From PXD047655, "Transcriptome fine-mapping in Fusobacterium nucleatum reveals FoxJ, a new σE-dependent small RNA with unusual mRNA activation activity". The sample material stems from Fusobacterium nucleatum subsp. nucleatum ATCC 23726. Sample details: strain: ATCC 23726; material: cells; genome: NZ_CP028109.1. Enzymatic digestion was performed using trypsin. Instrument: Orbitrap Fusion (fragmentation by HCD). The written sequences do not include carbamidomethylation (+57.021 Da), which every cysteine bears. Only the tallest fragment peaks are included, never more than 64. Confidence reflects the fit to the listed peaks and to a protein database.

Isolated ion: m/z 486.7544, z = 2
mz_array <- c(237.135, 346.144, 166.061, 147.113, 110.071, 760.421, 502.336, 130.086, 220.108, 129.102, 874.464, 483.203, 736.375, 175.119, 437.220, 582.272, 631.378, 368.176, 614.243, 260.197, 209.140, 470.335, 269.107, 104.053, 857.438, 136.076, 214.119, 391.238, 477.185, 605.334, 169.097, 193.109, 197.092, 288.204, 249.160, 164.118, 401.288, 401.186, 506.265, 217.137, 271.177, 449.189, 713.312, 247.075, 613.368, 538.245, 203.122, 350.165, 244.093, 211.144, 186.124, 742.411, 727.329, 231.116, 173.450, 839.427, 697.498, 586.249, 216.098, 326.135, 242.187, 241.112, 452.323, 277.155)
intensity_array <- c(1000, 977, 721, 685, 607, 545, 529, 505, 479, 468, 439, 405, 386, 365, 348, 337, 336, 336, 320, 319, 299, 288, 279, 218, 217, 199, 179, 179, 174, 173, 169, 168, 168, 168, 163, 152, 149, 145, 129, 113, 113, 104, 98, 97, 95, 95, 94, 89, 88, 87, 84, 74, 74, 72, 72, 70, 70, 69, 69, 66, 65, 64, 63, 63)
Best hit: VHMVDMIK
Conf.: 99%
Other possibilities: none found
Mods: none; Matched intensity: 49%; Cleavages seen: 7 of 7; Species: Fusobacterium nucleatum; Observed mass: 971.494 Da
Interpreted peaks: 104.053: immonium M, 110.071: immonium H, 129.102: y_1-H2O+, 130.086: y_1-NH3+, 147.113: y_1+, 209.140: a_2+, 237.135: b_2+, 242.187: y_2-H2O+, 260.197: y_2+, 346.144: internal-MVD, 350.165: b_3-H2O+, 368.176: b_3+, 391.238: y_3+, 437.220: y_7++, 477.185: internal-MVDM, 483.203: internal-HMVD, 506.265: y_4+, 582.272: b_5+, 605.334: y_5+, 713.312: b_6+, 736.375: y_6+
Likely co-fragmented peptide: VNEETLLR, 2+, precursor 487.27. Ions: 175.119: y_1+, 214.119: b_2+, 288.204: y_2+, 401.288: y_3+, 502.336: y_4+, 631.378: y_5+, 760.421: y_6+, 874.464: y_7+